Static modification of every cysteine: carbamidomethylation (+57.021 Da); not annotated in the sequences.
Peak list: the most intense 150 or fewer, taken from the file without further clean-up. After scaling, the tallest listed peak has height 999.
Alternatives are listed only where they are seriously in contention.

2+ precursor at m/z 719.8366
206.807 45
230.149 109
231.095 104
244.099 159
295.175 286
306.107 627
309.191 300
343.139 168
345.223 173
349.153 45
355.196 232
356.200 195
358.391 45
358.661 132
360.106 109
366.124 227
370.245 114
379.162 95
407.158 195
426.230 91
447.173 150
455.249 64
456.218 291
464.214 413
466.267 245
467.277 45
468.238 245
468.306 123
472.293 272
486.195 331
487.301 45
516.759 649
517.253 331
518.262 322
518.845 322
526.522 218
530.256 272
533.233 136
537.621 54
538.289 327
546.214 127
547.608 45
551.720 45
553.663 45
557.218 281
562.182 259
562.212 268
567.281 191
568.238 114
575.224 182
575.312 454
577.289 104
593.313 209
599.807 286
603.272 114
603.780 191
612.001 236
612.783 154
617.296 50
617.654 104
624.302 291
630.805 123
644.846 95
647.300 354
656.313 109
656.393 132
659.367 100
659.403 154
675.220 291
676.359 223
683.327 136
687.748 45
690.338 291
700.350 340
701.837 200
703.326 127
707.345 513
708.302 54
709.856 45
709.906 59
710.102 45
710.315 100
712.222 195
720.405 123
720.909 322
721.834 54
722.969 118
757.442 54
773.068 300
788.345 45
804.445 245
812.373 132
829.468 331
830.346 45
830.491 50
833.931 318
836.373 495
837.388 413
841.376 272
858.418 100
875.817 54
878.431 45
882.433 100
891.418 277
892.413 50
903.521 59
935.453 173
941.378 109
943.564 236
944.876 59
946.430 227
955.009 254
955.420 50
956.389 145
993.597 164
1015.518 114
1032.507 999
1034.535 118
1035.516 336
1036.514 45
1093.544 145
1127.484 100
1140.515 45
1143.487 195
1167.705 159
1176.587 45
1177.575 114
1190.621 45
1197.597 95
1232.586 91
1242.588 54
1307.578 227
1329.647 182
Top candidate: (+43.01)-DFTPVCTTELGR
Confidence: good
Elemental formula: C60H95N17O22S | Precursor mass error: +2.0 ppm | Share of listed intensity explained: 18% | Backbone bonds with an ion: 7 of 11 | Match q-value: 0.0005 | From protein: Peroxiredoxin-6 (Prdx6, M4T8F1) | Measured neutral mass: 1437.659 Da
Peak labels:
y3	345.223
y5	575.312
y6	676.359
y8	935.453
y8++	468.238
y9	1032.507
y9++	516.759
y10++	567.281
b2	306.107
b3	407.158
b5	603.272
b4-H2O	486.195
a3	379.162

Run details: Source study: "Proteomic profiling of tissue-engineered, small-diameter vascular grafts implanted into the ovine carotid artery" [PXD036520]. Sample organism: Ovis aries. Proteomic profiling of biodegradable small-diameter tissue-engineered vascular grafts explanted from the sheep carotid artery after long-term implantation, to find molecular signatures of graft remodelling or failure. Grafts are compared with intact contralateral carotid arteries from the same animals. Digestion was done with trypsin. The spectra were recorded on timsTOF Pro.